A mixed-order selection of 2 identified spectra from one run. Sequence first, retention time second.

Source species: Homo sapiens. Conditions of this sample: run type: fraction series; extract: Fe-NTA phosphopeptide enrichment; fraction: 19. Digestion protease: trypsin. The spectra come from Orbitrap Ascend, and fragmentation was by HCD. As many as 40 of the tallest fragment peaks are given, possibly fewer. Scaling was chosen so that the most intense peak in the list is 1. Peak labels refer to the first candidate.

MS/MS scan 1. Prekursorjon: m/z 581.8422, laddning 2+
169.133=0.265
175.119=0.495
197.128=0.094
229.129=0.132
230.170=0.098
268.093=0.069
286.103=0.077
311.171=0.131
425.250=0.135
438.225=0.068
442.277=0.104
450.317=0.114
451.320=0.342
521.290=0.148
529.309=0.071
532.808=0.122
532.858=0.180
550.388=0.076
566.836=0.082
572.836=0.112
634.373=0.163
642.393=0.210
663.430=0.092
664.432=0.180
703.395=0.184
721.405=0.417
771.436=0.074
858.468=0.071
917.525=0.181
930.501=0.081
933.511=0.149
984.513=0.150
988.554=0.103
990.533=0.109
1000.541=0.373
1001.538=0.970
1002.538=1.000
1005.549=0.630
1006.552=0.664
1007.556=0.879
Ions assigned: 175.12 is y1 +R; 442.28 is y4 +PVA; 529.31 is y5 +S; 642.39 is y6 +L; 771.44 is y7 +E; 521.29 is b2 +[+304.2071]-SE; 634.37 is b3 +L; 721.41 is b4 +S; 917.53 is b6 +PV; 988.55 is b7 +A; 229.13 is y2-NH3; 425.25 is y4-NH3; 703.40 is b4-H2O; 572.84 is precursor-H2O++
Proposed peptide: [+304.2071]-SELSPVAR
Confidence: almost certain
Runners-up: none found
Elution time: 36.3 minutes

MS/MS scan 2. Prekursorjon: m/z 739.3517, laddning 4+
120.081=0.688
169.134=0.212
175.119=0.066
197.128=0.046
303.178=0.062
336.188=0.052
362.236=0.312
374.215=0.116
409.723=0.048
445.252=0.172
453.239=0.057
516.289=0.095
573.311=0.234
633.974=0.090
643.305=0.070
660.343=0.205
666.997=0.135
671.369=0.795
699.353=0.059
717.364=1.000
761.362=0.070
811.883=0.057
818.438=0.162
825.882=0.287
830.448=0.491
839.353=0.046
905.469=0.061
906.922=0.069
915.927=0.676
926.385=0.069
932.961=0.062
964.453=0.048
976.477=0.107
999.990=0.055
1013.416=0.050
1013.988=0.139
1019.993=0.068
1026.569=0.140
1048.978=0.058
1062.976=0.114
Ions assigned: 175.12 is y1 +R; 303.18 is y3 +AG; 374.22 is y4 +A; 445.25 is y5 +A; 516.29 is y6 +A; 573.31 is y7 +G; 660.34 is y8 +S; 717.36 is y9 +G; 830.45 is y10 +L; 1026.57 is y12 +PV; 362.24 is b1 +[+304.2071]-G; 671.37 is b4 +PPD; 818.44 is b5 +F; 905.47 is b6 +S; 761.36 is b11++; 825.88 is b12++ +E; 1062.98 is b16++; 699.35 is y9-H2O; 932.96 is y19-H3PO4++; 976.48 is y20-H3PO4++; 1019.99 is y21-H3PO4++; 915.93 is b14-H3PO4++; 964.45 is b15-H3PO4++; 1013.99 is b16-H3PO4++; 169.13 is internal PV-CO; 197.13 is internal PV; 120.08 is imm. F
Proposed peptide: [+304.2071]-GPPDFSSDEEREPT[+79.9663]PVLGSGAAAAGR
Confidence: almost certain
Runners-up: none found
Elution time: 47.0 minutes